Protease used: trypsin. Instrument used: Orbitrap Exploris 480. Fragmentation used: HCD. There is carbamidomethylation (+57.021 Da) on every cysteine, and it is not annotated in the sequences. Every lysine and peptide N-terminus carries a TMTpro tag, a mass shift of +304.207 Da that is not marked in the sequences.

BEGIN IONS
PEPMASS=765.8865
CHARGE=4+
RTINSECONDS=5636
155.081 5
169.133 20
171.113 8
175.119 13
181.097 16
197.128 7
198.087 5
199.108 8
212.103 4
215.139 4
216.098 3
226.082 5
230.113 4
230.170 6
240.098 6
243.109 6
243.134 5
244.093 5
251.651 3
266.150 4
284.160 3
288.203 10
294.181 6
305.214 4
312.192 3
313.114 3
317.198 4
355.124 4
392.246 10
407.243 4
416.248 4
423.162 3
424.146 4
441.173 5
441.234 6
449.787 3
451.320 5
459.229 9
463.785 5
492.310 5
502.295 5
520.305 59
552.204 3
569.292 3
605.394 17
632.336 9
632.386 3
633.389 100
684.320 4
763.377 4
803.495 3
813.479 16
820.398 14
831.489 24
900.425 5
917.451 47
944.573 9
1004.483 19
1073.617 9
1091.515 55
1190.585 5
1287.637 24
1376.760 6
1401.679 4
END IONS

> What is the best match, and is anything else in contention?
  SQLPTLEQDGGTQNPVSSPGMSQELR (very high, 99%)

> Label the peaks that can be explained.
175.119 [y1 +R], 288.203 [y2 +L], 632.336 [y5 +SQE], 763.377 [y6 +M], 820.398 [y7 +G], 917.451 [y8 +P], 459.229 [y8 2+], 1004.483 [y9 +S], 1091.515 [y10 +S], 1190.585 [y11 +V], 1287.637 [y12 +P], 1401.679 [y13 +N], 392.246 [b1 +S], 520.305 [b2 +Q], 633.389 [b3 +L], 831.489 [b5 +PT], 944.573 [b6 +L], 1073.617 [b7 +E], 900.425 [y8-NH3], 502.295 [b2-H2O], 813.479 [b5-H2O], 492.310 [a2], 605.394 [a3], 803.495 [a5], 155.081 [int(PG)], 169.133 [int(PV-CO)], 171.113 [int(PT-CO)], 181.097 [int(PT-H2O)], 197.128 [int(PV)], 198.087 [int(SQ-H2O)], 199.108 [int(PT)], 212.103 [int(NP)], 215.139 [int(TL)], 216.098 [int(SQ)], 230.113 [int(TQ)], 243.109 [int(QN)], 243.134 [int(LE)], 244.093 [int(QD)], 266.150 [int(PVS-H2O)], 284.160 [int(PVS)], 294.181 [int(LPT-H2O)], 312.192 [int(LPT)], 441.234 [int(PTLE)], 569.292 [int(PTLEQ)], 684.320 [int(PTLEQD)], 305.214 [intact tag]

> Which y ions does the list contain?
y1, y2, y5, y6, y7, y8, y9, y10, y11, y12 and y13.

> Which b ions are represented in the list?
b1, b2, b3, b5, b6 and b7.